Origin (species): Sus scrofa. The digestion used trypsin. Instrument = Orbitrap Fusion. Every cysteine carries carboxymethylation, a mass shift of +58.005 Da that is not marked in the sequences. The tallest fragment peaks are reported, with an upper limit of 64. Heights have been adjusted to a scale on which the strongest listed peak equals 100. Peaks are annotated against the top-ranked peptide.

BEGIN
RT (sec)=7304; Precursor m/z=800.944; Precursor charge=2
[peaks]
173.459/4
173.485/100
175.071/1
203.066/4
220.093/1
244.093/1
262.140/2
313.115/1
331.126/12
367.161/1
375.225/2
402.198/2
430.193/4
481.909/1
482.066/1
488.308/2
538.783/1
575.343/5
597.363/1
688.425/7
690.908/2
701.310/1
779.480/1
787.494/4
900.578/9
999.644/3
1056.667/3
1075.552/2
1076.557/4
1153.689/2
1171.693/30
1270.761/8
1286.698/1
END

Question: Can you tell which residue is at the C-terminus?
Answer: That is lysine (K).

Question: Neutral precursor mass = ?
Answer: First m/z − 1.00728, then × 2: 1599.873 Da.

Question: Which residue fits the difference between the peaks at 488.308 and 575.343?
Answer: That is a gap of 87.035, so it matches serine (S) (residue mass 87.032).

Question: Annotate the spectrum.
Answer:
262.140 y2
375.225 y3
488.308 y4
575.343 y5
688.425 y6
787.494 y7
900.578 y8
999.644 y9
1056.667 y10
1171.693 y11
1270.761 y12
203.066 b2
331.126 b3
430.193 b4
701.310 b7
1153.689 y11-H2O
690.908 y13-H2O 2+
313.115 b3-H2O
175.071 a2
402.198 a4
244.093 internal DQ

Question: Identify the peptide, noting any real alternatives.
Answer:
  SDQVN[+0.9840]GVLVLSLLDK: 99%

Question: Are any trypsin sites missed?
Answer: Missed cleavages: none.